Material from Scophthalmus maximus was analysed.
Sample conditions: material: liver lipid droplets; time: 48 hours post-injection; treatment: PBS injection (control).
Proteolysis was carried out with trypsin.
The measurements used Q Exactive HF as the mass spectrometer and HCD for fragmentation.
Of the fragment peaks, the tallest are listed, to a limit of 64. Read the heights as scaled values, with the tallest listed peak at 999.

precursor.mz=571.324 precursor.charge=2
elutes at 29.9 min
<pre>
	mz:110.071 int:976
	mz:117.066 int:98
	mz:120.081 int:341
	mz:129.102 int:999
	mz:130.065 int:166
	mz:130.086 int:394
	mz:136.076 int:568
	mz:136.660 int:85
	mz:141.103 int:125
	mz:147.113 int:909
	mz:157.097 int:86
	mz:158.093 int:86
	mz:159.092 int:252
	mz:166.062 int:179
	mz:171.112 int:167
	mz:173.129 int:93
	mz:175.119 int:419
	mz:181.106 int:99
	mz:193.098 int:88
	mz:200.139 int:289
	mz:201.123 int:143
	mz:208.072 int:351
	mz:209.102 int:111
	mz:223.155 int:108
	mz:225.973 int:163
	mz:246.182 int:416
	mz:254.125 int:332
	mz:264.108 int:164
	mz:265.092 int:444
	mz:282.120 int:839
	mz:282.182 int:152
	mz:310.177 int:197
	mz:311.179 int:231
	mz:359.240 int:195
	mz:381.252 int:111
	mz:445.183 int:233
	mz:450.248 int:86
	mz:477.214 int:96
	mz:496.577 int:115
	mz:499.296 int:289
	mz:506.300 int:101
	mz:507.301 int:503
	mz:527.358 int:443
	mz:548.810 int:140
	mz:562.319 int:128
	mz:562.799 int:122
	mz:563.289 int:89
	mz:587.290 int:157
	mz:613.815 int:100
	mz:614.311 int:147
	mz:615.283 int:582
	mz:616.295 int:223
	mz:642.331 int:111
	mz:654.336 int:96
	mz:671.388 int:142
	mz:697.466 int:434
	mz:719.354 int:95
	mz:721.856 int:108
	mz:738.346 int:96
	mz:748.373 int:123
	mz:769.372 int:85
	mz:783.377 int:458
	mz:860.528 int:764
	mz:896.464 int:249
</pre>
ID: (cam)-SHYGIPAIVK
How sure: 80%
Competing matches: SH(cam)YGIPAIVK (prob. 5%); none of these (prob. 15%)
Positional isomers that this scan does not fully resolve.
Precursor neutral mass: 1140.633 Da
What each peak is, assuming the first: 110.071 = immonium H, 117.066 = a1, 129.102 = y1-H2O, 130.086 = y1-NH3, 136.076 = immonium Y, 147.113 = y1, 171.112 = int(GI), 246.182 = y2, 254.125 = a2, 264.108 = b2-H2O, 282.120 = b2, 282.182 = int(IPA), 381.252 = int(PAIV), 445.183 = b3, 499.296 = y9++, 527.358 = y5, 562.319 = prec-H2O++, 615.283 = b5, 697.466 = y7, 783.377 = b7, 860.528 = y8, 896.464 = b8